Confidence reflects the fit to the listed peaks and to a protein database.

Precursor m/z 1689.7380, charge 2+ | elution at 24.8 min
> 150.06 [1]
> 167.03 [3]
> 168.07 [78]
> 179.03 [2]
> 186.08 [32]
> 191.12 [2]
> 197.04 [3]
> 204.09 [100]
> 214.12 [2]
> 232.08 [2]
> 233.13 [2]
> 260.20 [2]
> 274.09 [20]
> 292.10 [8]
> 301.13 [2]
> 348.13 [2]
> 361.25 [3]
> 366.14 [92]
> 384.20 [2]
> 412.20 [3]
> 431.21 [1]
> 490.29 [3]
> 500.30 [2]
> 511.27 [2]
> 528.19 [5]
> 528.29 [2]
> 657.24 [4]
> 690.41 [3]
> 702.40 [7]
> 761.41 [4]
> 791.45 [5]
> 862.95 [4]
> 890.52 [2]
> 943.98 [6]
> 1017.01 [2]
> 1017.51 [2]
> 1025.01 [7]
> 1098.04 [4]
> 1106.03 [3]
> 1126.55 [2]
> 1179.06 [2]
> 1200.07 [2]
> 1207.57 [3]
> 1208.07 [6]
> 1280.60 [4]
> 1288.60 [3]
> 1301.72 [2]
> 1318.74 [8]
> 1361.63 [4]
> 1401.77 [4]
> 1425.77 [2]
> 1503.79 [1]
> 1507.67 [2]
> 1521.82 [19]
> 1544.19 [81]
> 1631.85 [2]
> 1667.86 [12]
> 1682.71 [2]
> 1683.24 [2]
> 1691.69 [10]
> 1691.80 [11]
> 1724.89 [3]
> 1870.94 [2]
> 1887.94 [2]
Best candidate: KWN(+2059.73)VTSLETLK (prob. 90%)
Theoretical neutral mass: 3377.4642 Da; Error: -0.8 ppm; Explained intensity: 71%; Bond coverage: 6 of 10; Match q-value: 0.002; From protein: Mesothelin (MSLN, Q13421); Residues: 386-396; Taxon: Homo sapiens; Precursor neutral mass: 3377.461 Da; Order taken from the database: K1-N3, S6-L7, L10-K11
Peak identities:
260.20: y2
361.25: y3
490.29: y4
690.41: y6
791.45: y7
890.52: y8
528.29: b4
412.20: b3-NH3
511.27: b4-NH3
500.30: a4
168.07: HexNAc-2H2O oxonium
186.08: HexNAc-H2O oxonium
204.09: HexNAc oxonium
274.09: NeuAc-H2O oxonium
292.10: NeuAc oxonium
366.14: HexHexNAc oxonium
528.19: Hex2HexNAc oxonium
657.24: HexHexNAcNeuAc oxonium
761.41: Y1++
862.95: Y2++
943.98: Y3++
1025.01: Y4++
1106.03: Y5++
1318.74: Y0
1521.82: Y1
1667.86: Y1+Fuc
1724.89: Y2
1870.94: Y2+Fuc
214.12: int(NV)
301.13: int(WN)
431.21: int(TSLE)

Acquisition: Sample species: Homo sapiens. The sample: material: ascites fluid; extract: anti-mesothelin immunoaffinity purified shed mesothelin, trypsin digest; fraction: fraction 3. Enzymatic digestion was performed using trypsin. Acquisition was done on Orbitrap Fusion.